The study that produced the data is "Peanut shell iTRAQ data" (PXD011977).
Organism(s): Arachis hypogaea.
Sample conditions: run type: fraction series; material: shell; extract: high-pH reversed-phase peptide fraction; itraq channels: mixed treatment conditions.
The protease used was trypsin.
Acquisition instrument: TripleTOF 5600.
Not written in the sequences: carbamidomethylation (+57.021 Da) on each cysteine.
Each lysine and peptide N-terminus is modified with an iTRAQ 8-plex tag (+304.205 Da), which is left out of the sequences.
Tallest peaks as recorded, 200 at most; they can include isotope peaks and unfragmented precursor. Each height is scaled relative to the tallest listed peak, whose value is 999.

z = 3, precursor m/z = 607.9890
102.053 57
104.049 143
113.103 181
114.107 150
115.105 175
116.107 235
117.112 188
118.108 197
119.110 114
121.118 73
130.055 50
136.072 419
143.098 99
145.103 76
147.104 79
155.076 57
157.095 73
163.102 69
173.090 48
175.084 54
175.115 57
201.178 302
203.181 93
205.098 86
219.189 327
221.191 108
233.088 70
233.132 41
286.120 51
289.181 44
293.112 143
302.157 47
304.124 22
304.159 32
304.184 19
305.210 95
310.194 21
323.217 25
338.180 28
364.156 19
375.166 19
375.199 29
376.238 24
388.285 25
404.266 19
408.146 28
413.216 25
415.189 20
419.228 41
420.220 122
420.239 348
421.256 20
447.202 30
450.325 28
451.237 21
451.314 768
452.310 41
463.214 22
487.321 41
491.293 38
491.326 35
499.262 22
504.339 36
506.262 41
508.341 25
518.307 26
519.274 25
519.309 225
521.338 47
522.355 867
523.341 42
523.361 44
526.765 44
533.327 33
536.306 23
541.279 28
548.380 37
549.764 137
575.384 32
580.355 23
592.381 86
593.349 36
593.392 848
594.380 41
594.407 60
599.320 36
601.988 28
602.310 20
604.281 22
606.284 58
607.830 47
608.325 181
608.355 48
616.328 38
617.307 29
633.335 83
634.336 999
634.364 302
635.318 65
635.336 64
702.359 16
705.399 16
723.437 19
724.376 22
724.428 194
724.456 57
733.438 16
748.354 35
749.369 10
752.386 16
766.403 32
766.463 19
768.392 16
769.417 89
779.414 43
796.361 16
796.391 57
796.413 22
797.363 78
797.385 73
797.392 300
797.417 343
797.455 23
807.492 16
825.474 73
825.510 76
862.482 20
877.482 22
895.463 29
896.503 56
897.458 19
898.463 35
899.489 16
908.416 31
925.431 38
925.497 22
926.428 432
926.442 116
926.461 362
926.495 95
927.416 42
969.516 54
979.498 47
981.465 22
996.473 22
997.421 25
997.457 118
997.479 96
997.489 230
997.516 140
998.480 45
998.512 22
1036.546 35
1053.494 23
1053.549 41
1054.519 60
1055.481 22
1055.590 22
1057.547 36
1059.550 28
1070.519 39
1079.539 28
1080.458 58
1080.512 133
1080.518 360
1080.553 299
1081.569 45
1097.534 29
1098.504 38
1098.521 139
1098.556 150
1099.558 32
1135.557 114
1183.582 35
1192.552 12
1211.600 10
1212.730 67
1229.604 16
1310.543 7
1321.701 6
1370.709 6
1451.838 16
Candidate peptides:
1. DVDYEATMAAK, secure, 99%
Modifications: only the fixed ones
Formula: C65[13C]14H128N18[15N]2O26S
Calculated mass: 1820.9440 Da
Mass error: +0.7 ppm
Explained intensity: 44%
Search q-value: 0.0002
Assigned peaks:
- E immonium, 102.053
- reporter ion, 113.103
- reporter ion, 114.107
- reporter ion, 115.105
- reporter ion, 116.107
- reporter ion, 117.112
- reporter ion, 118.108
- reporter ion, 119.110
- reporter ion, 121.118
- internal-YE, 293.112
- cleaved tag, 305.210
- internal-ATMA, 375.166
- b1, 420.239
- y1, 451.314
- b2, 519.309
- y2, 522.355
- y2 M+1, 523.361
- y3-H2O, 575.384
- y3, 593.392
- parent-H2O^3, 601.988
- parent-NH3^3, 602.310
- b3-H2O, 616.328
- b3, 634.336
- b3 M+1, 635.336
- y4, 724.428
- b4, 797.392
- y5, 825.474
- y6, 896.503
- b5-H2O, 908.416
- b5, 926.442
- b6, 997.479
- b6 M+1, 998.480
- b7-H2O, 1080.518
- b7, 1098.521